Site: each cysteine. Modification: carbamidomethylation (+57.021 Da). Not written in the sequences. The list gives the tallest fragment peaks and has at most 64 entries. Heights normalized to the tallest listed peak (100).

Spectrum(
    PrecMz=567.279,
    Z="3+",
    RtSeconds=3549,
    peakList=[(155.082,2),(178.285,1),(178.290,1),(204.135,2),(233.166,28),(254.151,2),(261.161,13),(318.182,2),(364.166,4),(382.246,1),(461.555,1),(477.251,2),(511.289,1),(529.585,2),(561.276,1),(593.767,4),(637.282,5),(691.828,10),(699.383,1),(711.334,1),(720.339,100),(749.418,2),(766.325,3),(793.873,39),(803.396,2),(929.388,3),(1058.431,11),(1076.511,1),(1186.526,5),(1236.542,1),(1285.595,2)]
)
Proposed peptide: unknown
Observed mass: 1698.815 Da

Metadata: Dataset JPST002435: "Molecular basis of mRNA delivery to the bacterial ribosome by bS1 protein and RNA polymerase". Sample species: Escherichia coli. Digestion was done with trypsin. Fragmentation: HCD; instrument: Orbitrap Fusion Lumos.